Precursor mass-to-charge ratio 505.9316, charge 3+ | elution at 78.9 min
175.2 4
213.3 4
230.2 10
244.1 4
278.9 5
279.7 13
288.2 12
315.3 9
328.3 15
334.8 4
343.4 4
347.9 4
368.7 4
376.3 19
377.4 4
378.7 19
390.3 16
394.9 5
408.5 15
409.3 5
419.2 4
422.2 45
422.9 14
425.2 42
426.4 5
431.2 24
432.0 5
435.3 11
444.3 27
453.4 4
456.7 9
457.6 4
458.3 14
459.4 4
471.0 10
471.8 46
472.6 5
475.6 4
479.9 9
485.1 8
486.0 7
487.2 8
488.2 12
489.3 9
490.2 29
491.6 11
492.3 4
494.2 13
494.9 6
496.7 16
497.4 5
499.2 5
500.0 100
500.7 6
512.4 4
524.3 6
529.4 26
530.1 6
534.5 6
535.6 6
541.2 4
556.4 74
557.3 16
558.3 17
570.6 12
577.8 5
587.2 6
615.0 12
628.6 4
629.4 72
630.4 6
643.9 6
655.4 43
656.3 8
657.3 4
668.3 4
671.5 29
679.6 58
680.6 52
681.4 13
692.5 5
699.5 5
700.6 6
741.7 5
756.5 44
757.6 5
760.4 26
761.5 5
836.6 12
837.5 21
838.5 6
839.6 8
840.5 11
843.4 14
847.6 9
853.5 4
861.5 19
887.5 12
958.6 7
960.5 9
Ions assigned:
- y1, 175.2
- y2, 288.2
- y5^2+, 328.3
- y6^2+, 378.7
- b1, 390.3
- b6-H2O^2+, 422.2
- y3, 425.2
- y3 13C, 426.4
- b6^2+, 431.2
- y7^2+, 444.3
- b7-H2O^2+, 471.8
- y8^2+, 479.9
- b2, 487.2
- prec-H2O^3+, 500.0
- y4, 556.4
- y4 13C, 557.3
- b3, 558.3
- b9^2+, 615.0
- b4, 629.4
- b4 13C, 630.4
- y5, 655.4
- y5 13C, 656.3
- b10^2+, 671.5
- y6, 756.5
- y6 13C, 757.6
- b5, 760.4
- b5 13C, 761.5
- b6, 861.5
- y7, 887.5
- y8, 958.6
- b7, 960.5
Matches:
#1 [+229.1629]-C[+57.0215]PAAMTVMHLR (prob. 99%)
Molecular formula: C61[13C]4H111N18[15N]O16S3
Theoretical neutral mass: 1514.7723 Da
Share of listed intensity explained: 54%
Protein's organism: Homo sapiens
Precursor neutral mass: 1514.773 Da

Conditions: The sample was taken from Homo sapiens. Protease: trypsin. Which instrument and fragmentation? Orbitrap Fusion Lumos and CID. Fragment masses are of low resolution, good to about 0.5 m/z.